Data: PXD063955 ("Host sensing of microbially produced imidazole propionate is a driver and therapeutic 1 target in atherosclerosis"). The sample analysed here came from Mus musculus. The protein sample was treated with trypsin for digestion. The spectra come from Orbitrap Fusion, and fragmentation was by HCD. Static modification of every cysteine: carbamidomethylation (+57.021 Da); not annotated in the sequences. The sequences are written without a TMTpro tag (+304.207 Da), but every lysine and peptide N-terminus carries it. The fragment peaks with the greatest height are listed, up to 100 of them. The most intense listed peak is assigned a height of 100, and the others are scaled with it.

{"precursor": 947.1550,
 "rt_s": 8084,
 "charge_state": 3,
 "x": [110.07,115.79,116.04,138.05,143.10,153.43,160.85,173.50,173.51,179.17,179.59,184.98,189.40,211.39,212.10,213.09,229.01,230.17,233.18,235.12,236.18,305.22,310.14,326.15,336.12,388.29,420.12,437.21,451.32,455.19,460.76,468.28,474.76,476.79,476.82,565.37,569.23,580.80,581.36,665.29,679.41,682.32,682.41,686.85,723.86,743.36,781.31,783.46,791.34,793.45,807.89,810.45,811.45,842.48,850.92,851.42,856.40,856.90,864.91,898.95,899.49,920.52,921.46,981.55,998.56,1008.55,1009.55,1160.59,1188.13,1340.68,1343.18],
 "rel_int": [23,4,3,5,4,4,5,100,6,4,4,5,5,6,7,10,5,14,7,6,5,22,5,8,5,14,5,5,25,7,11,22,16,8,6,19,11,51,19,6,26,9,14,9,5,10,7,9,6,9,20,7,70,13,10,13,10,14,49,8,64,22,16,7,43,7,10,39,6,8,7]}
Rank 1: YLTEHPDPNNENIVGYNNK (prob. 99%)
Modified residues: only the fixed ones | Molecular formula: C113[13C]14H193N29[15N]4O40 | Monoisotopic mass: 2838.4434 Da | Error: -0.1 ppm | Bonds covered: 15 of 18 | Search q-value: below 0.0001 | From protein: Pre-mRNA-processing-splicing factor 8 (Prpf8, Q99PV0) | Protein's organism: Mus musculus | Precursor neutral mass: 2838.443 Da
Peak labels:
mz,ion
110.07,immonium H
212.10,internal-PN
213.09,internal-PD
235.12,internal-HP
305.22,cleaved tag
310.14,internal-PDP
326.15,internal-PNN
451.32,y1
455.19,internal-PNNE
468.28,b1
474.76,b5^2+
565.37,y2
569.23,internal-PNNEN
580.80,b7^2+
581.36,b2
679.41,y3
682.32,internal-PNNENI
682.41,b3
743.36,b10^2+
783.46,a4
793.45,b4-H2O
807.89,b11^2+
811.45,b4
842.48,y4
856.40,b12-NH3^2+
856.90,b12-NH3^2+ isotope
864.91,b12^2+
899.49,y5
921.46,b13^2+
998.56,y6
1160.59,b7